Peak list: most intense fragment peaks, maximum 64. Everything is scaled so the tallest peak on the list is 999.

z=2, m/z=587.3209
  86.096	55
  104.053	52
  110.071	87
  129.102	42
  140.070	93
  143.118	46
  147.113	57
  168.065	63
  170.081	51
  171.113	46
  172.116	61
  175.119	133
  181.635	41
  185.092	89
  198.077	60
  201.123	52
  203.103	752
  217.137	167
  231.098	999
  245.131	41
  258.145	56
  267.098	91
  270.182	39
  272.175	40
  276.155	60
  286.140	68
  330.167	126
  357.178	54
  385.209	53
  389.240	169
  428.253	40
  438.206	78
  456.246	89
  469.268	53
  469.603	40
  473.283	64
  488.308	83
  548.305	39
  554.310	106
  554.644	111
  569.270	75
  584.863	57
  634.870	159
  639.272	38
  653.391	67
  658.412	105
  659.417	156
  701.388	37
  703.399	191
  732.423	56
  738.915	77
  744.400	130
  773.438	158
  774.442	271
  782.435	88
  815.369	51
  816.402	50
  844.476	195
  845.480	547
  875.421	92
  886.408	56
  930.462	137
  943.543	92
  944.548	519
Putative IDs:
1) TEVADGLVLEK (confidence 99%)
Modified residues: none | Chemical formula: C51H88N12O19 | Cleavages seen: 8 of 10 | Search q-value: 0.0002 | Stretches of unproven order: T1-E2, G6-L7
What each peak is:
| m/z | ion |
|---|---|
| 231.098 | b(2) |
| 203.103 | a(2) |
| 844.476 | y(8) |
| 389.240 | y(3) |
| 773.438 | y(7) |
| 330.167 | b(3) |
| 658.412 | y(6) |
| 943.543 | y(9) |
| 488.308 | y(4) |
| 286.140 | int VAD |
| 276.155 | y(2) |
| 147.113 | y(1) |
| 258.145 | y(2)-H2O |
| 86.096 | Imm-L/I |
| 357.178 | int ADGL |
| 385.209 | int DGLV |
| 129.102 | y(1)-H2O |
| 270.182 | int GLV |

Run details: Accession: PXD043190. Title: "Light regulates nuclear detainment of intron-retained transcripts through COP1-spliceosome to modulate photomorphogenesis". Sample origin: Arabidopsis thaliana. Conditions of this sample: genotype: DCS3 overexpression (HA tag); treatment: immunoprecipitation bait DCS3 (HA tag). The protease here was trypsin. Which instrument and fragmentation? Orbitrap Fusion and HCD.